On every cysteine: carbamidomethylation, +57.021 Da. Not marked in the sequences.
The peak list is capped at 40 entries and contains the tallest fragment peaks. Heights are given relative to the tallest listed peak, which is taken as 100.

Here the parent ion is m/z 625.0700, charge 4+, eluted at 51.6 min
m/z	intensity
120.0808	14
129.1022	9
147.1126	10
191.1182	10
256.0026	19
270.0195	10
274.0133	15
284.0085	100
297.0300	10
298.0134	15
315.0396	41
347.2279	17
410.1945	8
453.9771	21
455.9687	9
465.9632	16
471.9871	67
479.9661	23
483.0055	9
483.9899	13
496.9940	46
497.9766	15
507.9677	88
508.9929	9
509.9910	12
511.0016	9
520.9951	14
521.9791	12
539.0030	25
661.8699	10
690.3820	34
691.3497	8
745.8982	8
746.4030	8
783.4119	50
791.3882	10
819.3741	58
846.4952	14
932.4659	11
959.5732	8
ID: AFRWEELGEGPEHLTGQ(deam)LVSLK
Match confidence: 90%
Modified residues: deamidation on Q17
Elemental formula: C113H173N29O35
Theoretical neutral mass: 2496.2649 Da
Share of listed intensity explained: 31%
Protein's organism: Homo sapiens
Stretches of unproven order: A1-E6, G8-E9, P11-H13, T15-V19, S20-L21
Interpreted peaks:
ion	m/z
immonium F	120.0808
y1-H2O	129.1022
y1	147.1126
a2	191.1182
y3	347.2279
b6++	410.1945
y12++	661.8699
y13++	690.3820
y14-H2O++	745.8982
y14-H2O++ isotope	746.4030
y15++	783.4119
a6	791.3882
b6	819.3741
y8	846.4952
b7	932.4659
y9	959.5732

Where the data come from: The analysed material came from Homo sapiens. Protease for the digest: trypsin. How were the ions fragmented? By HCD.